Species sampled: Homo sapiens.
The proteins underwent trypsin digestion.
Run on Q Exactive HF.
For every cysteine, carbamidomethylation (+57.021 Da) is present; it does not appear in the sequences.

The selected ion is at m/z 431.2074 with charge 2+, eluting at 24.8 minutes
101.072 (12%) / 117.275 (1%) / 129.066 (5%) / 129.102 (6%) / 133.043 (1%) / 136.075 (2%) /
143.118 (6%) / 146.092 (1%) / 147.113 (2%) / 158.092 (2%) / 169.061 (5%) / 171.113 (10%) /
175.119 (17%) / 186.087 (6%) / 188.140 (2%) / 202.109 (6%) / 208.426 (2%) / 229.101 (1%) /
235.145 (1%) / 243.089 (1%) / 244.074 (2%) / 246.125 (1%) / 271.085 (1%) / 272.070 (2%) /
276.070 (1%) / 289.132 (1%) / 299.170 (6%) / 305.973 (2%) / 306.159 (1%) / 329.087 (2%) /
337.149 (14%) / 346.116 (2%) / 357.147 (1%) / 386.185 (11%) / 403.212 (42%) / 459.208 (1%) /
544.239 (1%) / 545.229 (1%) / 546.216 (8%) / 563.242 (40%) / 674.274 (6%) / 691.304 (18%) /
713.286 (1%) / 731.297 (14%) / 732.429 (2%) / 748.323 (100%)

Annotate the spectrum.
175.119  y1
306.159  y2
403.212  y3
563.242  y4
691.304  y5
748.323  y6
171.113  b2
299.170  b3
158.092  y1-NH3
289.132  y2-NH3
386.185  y3-NH3
545.229  y4-H2O
546.216  y4-NH3
674.274  y5-NH3
731.297  y6-NH3
143.118  a2
186.087  internal GQ
229.101  internal PM
346.116  internal GQC
101.072  imm Q
133.043  imm C(cam)

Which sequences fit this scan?
IGQCPMR
Probability: 99%

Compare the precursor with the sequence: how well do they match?
The calculated m/z equals 431.2071; accordingly, the error equals +0.7 ppm.

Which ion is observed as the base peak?
The peak at m/z 748.323 belongs to y6, i.e. the last 6 residues (GQCPMR), charge 1+.

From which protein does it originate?
Lambda-crystallin homolog (CRYL1, Q9Y2S2), residues 179 to 185.